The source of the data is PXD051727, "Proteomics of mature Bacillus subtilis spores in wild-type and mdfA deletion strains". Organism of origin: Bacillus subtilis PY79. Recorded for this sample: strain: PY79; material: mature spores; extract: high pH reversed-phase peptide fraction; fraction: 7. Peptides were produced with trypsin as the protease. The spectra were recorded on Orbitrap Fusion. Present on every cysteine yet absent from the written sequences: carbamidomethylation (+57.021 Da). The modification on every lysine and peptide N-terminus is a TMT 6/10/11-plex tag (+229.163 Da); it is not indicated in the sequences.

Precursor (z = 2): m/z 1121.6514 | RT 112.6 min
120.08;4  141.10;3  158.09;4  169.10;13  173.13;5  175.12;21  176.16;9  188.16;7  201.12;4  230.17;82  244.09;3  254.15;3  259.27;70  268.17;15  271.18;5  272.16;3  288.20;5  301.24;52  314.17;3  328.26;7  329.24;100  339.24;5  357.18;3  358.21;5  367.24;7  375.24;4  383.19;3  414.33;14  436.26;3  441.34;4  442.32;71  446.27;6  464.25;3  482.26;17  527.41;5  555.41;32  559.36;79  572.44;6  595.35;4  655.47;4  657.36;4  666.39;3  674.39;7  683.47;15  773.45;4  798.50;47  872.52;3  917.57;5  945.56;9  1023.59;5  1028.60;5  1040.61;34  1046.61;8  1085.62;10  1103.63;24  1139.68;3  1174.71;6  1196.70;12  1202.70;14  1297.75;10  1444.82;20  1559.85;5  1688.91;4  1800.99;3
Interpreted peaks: y1 +R = 175.12 | y2 +L = 288.20 | y3 +S = 375.24 | y4 +A = 446.27 | y5 +L = 559.36 | y6 +D = 674.39 | y7 +V = 773.45 | y8 +V = 872.52 | y10 +PA = 1040.61 | y11 +V = 1139.68 | y12 +G = 1196.70 | y13 +T = 1297.75 | y14 +F = 1444.82 | y15 +D = 1559.85 | y17 +LQ = 1800.99 | b1 +V = 329.24 | b2 +I = 442.32 | b3 +L = 555.41 | b4 +Q = 683.47 | b5 +D = 798.50 | b6 +F = 945.56 | b7 +T = 1046.61 | b8 +G = 1103.63 | b9 +V = 1202.70 | y1-NH3 = 158.09 | y2-NH3 = 271.18 | y3-NH3 = 358.21 | y6-NH3 = 657.36 | y10-NH3 = 1023.59 | b7-H2O = 1028.60 | b8-H2O = 1085.62 | a1 = 301.24 | a2 = 414.33 | a3 = 527.41 | a4 = 655.47 | a6 = 917.57 | a9 = 1174.71 | internal PA-CO = 141.10 | internal PA = 169.10 | internal SL-CO = 173.13 | internal SL = 201.12 | internal QD = 244.09 | internal GVP = 254.15 | internal VPA = 268.17 | internal LAS = 272.16 | internal VVD = 314.17 | internal LQD = 357.18 | internal VPAV = 367.24 | internal PAVVD = 482.26 | internal PAVVDL = 595.35 | imm F = 120.08 | cleaved tag = 230.17
Top hit: VILQDFTGVPAVVDLASLR (prob. 0.99)
Bonds covered: 17 of 18
Protein match: Aconitate hydratase A (citB, P09339)
Precursor neutral mass: 2241.288 Da